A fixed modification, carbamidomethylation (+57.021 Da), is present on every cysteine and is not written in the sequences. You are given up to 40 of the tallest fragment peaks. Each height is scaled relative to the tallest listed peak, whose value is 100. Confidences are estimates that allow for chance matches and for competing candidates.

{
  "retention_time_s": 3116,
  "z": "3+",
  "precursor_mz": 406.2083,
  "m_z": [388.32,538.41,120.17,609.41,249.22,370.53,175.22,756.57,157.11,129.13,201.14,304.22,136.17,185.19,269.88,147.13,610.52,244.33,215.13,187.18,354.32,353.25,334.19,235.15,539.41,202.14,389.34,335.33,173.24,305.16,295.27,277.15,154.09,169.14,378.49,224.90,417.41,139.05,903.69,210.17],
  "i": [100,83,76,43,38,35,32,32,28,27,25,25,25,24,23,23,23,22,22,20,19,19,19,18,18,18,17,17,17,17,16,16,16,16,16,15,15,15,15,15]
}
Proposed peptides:
1. IAEFFAPHER, confident, 99%
Error: -0.5 ppm
Explained intensity: 36%
Bond coverage: 6 of 9
Protein: Twitching motility protein (DR_1163, Q9RV67)
Location: 241-250
Taxon: Deinococcus radiodurans
Precursor neutral mass: 1215.603 Da
Order taken from the database: I1-A2, E3-F4, P7-H8
Fragment assignments:
120.17 immonium F
175.22 y1
185.19 b2
269.88 y4++
304.22 y2
538.41 y4
539.41 y4 13C
609.41 y5
610.52 y5 13C
756.57 y6

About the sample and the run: Sample organism: Deinococcus radiodurans R1 = ATCC 13939 = DSM 20539. Experimental condition: strain: R1 (ATCC 13939); material: whole-cell lysate; genotype: wild type; treatment: 8-oxoG-modified RNA bait; medium: TGY; time: harvested at OD600 0.8; extract: RNA affinity pull-down eluate. The sample was digested using trypsin. Which fragmentation method? HCD. Fragments were measured at unit resolution, so match them within 0.5 m/z.